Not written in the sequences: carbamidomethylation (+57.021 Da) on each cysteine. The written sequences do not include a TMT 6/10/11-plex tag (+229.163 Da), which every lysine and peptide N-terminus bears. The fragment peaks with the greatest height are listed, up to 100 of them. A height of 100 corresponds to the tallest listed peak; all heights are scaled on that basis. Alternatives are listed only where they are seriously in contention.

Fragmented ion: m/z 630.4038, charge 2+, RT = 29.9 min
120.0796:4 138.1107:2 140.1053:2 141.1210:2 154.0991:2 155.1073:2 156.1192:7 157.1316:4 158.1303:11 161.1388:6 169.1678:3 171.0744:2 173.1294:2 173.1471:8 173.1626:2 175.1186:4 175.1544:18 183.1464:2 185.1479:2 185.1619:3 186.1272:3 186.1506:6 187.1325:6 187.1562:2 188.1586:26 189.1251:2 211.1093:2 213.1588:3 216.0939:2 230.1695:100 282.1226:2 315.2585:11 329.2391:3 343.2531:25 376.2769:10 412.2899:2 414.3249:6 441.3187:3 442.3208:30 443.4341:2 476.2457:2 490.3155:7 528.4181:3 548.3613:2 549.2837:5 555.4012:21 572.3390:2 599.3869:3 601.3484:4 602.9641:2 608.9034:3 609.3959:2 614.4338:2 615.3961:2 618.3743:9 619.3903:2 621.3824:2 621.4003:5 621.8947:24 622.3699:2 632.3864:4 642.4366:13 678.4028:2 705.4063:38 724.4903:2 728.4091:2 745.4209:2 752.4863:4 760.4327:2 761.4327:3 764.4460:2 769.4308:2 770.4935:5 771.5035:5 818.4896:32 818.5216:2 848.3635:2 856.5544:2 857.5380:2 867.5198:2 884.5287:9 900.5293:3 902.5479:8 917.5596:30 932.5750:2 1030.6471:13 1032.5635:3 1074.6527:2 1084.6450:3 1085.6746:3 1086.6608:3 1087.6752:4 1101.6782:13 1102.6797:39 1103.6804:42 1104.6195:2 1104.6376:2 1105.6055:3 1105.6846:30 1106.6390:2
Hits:
- LVLSQNK, probability 0.98
Mods: only the fixed ones
Molecular formula: C51[13C]8H104N12[15N]2O15
Theoretical neutral mass: 1258.8015 Da
Precursor mass error: -6.7 ppm
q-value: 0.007
Protein match: Clathrin heavy chain-like (HaLaN_25104, A0A699ZWN7)
Neutral mass: 1258.793 Da
Labelled peaks: 376.2769 -> y1 +K | 490.3155 -> y2 +N | 618.3743 -> y3 +Q | 705.4063 -> y4 +S | 818.4896 -> y5 +L | 917.5596 -> y6 +V | 343.2531 -> b1 +L | 442.3208 -> b2 +V | 555.4012 -> b3 +L | 642.4366 -> b4 +S | 770.4935 -> b5 +Q | 884.5287 -> b6 +N | 601.3484 -> y3-NH3 | 900.5293 -> y6-NH3 | 752.4863 -> b5-H2O | 315.2585 -> a1 | 414.3249 -> a2 | 621.4003 -> parent-H2O²⁺ | 621.8947 -> parent-NH3²⁺ | 230.1695 -> whole tag

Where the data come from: The sample: organism: Haematococcus pluvialis; material: extracellular vesicles from culture medium; treatment: high light (350 µmol/m2/s) and sodium acetate (45 mM) stress; extract: exosome protein extraction kit, tryptic peptides; method: TMT labelling, HPLC fractionation, LC-MS/MS. Cleaved with trypsin.